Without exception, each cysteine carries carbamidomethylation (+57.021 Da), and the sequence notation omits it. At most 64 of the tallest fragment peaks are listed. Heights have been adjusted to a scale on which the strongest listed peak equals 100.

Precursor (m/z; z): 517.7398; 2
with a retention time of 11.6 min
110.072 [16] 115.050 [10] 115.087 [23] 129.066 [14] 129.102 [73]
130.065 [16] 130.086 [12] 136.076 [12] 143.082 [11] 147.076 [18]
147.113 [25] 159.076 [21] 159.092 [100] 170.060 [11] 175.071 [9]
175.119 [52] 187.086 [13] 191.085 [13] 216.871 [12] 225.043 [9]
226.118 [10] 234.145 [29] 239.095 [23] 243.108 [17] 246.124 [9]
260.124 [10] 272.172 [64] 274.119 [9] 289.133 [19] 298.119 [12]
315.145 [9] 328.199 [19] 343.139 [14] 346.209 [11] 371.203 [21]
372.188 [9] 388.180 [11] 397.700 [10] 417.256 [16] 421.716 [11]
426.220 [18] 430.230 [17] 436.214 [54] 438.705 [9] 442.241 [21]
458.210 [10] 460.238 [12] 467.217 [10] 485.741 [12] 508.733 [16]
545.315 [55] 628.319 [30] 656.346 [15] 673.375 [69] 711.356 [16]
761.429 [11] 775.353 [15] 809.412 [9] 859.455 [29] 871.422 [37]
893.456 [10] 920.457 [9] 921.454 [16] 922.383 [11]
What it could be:
1) TGTM(+15.99)WAHSK (almost certain, 99%)
Cleavages seen: 8 of 8
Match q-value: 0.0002
Source protein: Acetylornithine aminotransferase (A0A0F7STN9)
Protein positions: 298-306
Protein's organism: Phaffia rhodozyma
Observed mass: 1033.465 Da
Residues the ladder does not order: none
Ions assigned:
110.072 [16](H immonium) 115.050 [10](?) 115.087 [23](?) 129.066 [14](?) 129.102 [73](y1-H2O)
130.065 [16](?) 130.086 [12](y1-NH3) 136.076 [12](?) 143.082 [11](?) 147.076 [18](?)
147.113 [25](y1) 159.076 [21](b2) 159.092 [100](W immonium) 170.060 [11](?) 175.071 [9](?)
175.119 [52](?) 187.086 [13](?) 191.085 [13](?) 216.871 [12](?) 225.043 [9](?)
226.118 [10](?) 234.145 [29](y2) 239.095 [23](?) 243.108 [17](?) 246.124 [9](?)
260.124 [10](b3) 272.172 [64](?) 274.119 [9](?) 289.133 [19](?) 298.119 [12](?)
315.145 [9](?) 328.199 [19](?) 343.139 [14](?) 346.209 [11](?) 371.203 [21](y3)
372.188 [9](?) 388.180 [11](y6^2) 397.700 [10](?) 417.256 [16](?) 421.716 [11](?)
426.220 [18](?) 430.230 [17](?) 436.214 [54](?) 438.705 [9](y7^2) 442.241 [21](y4)
458.210 [10](y8-H2O^2) 460.238 [12](?) 467.217 [10](y8^2) 485.741 [12](prec-CH4SO^2) 508.733 [16](prec-H2O^2)
545.315 [55](?) 628.319 [30](y5) 656.346 [15](?) 673.375 [69](?) 711.356 [16](y6-CH4SO)
761.429 [11](?) 775.353 [15](y6) 809.412 [9](?) 859.455 [29](?) 871.422 [37](?)
893.456 [10](?) 920.457 [9](?) 921.454 [16](?) 922.383 [11](?)

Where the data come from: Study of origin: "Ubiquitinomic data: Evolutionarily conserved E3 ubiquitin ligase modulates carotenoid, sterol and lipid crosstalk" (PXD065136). Species sampled: Phaffia rhodozyma. The sample: strain: CBS 6938; genotype: wild type; material: cells; time: 12 h culture; extract: K-ε-GG ubiquitin remnant peptide enrichment. Proteolysis was carried out with trypsin. The measurements used Q Exactive HF-X as the mass spectrometer and HCD for fragmentation.